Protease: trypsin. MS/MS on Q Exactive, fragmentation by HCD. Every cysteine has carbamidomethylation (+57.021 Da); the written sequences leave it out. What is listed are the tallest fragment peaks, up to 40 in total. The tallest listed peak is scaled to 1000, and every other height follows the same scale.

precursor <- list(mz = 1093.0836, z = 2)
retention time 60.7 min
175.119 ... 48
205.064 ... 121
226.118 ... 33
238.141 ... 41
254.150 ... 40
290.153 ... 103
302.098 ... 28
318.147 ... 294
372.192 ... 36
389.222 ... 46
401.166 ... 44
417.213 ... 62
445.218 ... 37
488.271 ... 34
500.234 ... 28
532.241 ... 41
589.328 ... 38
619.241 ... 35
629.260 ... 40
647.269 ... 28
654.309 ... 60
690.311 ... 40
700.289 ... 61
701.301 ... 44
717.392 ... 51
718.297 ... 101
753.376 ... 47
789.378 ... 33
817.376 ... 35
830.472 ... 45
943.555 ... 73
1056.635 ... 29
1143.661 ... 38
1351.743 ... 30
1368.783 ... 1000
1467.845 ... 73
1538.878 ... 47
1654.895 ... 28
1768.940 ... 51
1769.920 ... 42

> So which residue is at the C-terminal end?
The residue is arginine (R).

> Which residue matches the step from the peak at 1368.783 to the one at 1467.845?
Subtraction gives 99.062, which matches the residue mass of valine (V) (99.068).

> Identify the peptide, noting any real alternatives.
  M[+15.9949]GLVDDAVPQSILLQTAIER	firm

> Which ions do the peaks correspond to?
y1 175.12, b2 205.06, internal PQ 226.12, b3-CH4SO 254.15, a3 290.15, internal DDA 302.10, b3 318.15, a4 389.22, internal VDDA 401.17, b4 417.21, b5 532.24, y5 589.33, b6-H2O 629.26, b6 647.27, b7-CH4SO 654.31, a7 690.31, b7-H2O 700.29, y6 717.39, b7 718.30, b8-CH4SO 753.38, a8 789.38, b8 817.38, y7 830.47, y8 943.56, y9 1056.64, y10 1143.66, y12-NH3 1351.74, y12 1368.78, y13 1467.85, y14 1538.88, b17 1768.94

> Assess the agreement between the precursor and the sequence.
Theoretical m/z = 1093.0803, thus error = +3.0 ppm.